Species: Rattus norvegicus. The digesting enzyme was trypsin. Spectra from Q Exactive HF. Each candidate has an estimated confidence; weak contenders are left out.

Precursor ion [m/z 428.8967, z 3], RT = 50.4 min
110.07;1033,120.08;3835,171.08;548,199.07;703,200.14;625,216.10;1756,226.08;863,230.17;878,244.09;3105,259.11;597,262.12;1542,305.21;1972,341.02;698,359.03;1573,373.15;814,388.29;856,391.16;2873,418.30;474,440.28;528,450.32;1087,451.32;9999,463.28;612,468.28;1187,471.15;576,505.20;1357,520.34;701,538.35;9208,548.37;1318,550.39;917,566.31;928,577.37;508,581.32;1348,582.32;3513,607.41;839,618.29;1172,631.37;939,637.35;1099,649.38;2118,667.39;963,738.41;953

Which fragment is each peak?
451.32 y1, 538.35 y2, 667.39 y3, 244.09 b2, 391.16 b3, 505.20 b4, 618.29 b5, 520.34 y2-H2O, 649.38 y3-H2O, 226.08 b2-H2O, 373.15 b3-H2O, 216.10 a2, 262.12 int. FN, 120.08 immonium F, 305.21 cleaved tag

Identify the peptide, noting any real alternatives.
NEFNLESK[TMTpro]
P(correct): 99%

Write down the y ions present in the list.
y1, y2 and y3.

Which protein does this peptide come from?
Ras-related protein Rab-11A (Rab11a, P62494), residues 34 to 41 (shared; other genes: 1).

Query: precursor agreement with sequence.
The deviation from the calculated m/z of 428.8967 is 0.0 ppm.

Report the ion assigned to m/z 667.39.
It is y3 at m/z 667.39: the last 3 residues (ESK), charge 1+.